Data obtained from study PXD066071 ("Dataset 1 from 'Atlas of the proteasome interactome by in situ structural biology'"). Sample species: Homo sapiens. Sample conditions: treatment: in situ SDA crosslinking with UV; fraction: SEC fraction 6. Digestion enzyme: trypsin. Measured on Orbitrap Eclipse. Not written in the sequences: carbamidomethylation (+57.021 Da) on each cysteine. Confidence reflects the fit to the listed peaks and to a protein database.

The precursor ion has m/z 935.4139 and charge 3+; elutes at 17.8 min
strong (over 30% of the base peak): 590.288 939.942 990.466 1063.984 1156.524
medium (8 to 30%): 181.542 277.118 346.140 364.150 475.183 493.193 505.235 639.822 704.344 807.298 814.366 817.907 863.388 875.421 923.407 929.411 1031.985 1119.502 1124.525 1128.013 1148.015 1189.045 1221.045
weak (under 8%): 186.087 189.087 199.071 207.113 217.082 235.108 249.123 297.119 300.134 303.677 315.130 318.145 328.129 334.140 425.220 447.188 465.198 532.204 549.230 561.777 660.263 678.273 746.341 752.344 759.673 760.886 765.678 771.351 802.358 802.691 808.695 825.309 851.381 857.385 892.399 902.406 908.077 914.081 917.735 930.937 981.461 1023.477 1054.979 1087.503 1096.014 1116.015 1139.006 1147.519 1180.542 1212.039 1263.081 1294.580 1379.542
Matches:
#1 ESFEGQM[+15.9949]TEDNIEVGICNEAGFRR (99%)
Modifications: oxidation on M7 | Chemical formula: C115H178N34O44S2 | Theoretical neutral mass: 2803.2178 Da | Bond coverage: 18 of 23 | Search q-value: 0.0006 | Species: Homo sapiens | Measured neutral mass: 2803.220 Da
Assignments:
int. GQ	186.087
a2	189.087
b2-H2O	199.071
int. SF-CO	207.113
b2	217.082
int. SF	235.108
int. FE-CO	249.123
int. FE	277.118
int. EGQ-H2O	297.119
y5++	303.677
int. EGQ	315.130
int. FEG	334.140
b3-H2O	346.140
b3	364.150
y7++	425.220
a4	465.198
b4-H2O	475.183
b4	493.193
y8++	505.235
b5-H2O	532.204
y9++	561.777
y10++	590.288
y11++	639.822
b6-H2O	660.263
b6	678.273
y12++	704.344
y13++	760.886
b7-H2O	807.298
y21+++	814.366
y14++	817.907
b7	825.309
y22+++	863.388
y15++	875.421
y23+++	892.399
precursor-CH4SO+++	914.081
precursor-H2O+++	929.411
y16-H2O++	930.937
y16++	939.942
y17-H2O++	981.461
y17++	990.466
y18-CH4SO++	1031.985
y18-H2O++	1054.979
y18++	1063.984
y19-CH4SO++	1096.014
y19-NH3++	1119.502
y20-CH4SO++	1124.525
y19++	1128.013
y20-H2O++	1147.519
y20-NH3++	1148.015
y20++	1156.524
y21-CH4SO++	1189.045
y21-H2O++	1212.039
y21++	1221.045
y22++	1294.580
b12-H2O	1379.542